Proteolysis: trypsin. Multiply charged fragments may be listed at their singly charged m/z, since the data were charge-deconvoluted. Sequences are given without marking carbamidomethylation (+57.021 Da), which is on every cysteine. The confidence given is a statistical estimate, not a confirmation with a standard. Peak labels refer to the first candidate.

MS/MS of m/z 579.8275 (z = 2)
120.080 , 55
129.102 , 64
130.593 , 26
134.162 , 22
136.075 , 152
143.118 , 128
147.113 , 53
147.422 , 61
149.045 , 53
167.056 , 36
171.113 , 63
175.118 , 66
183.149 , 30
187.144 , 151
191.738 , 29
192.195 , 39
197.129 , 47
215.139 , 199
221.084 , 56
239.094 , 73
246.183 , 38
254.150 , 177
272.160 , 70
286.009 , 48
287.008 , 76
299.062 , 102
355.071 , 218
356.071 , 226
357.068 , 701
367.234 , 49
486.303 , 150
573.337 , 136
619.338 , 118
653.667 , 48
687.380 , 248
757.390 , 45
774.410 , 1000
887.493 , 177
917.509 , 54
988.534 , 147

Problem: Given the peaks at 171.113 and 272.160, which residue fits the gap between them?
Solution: Gap: 101.047 | Match: threonine (T) | Residue mass: 101.048

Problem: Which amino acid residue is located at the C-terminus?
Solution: That is arginine (R).

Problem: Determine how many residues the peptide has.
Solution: Peptide length = 11 residues.

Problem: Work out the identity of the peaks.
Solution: 143.118 is a2; 171.113 is b2; 175.118 is y1; 187.144 is int LT-CO; 197.129 is int LT-H2O; 215.139 is int LT; 254.150 is b3-H2O; 272.160 is b3; 367.234 is b4-H2O; 486.303 is y4; 573.337 is y5; 687.380 is y6; 757.390 is y7-NH3; 774.410 is y7; 887.493 is y8; 988.534 is y9

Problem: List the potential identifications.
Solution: GLTLSNSPTIR
Probability: 99%

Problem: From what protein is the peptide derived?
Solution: Ubiquitin carboxyl-terminal hydrolase (LOC113496166, A0A7E5VRV9, Trichoplusia ni), residues 126 to 136.

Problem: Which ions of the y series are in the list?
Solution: y1, y4, y5, y6, y7, y8 and y9.

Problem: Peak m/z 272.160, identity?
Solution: At m/z 272.160 the ion is b3, which denotes the first 3 residues (GLT), charge 1+.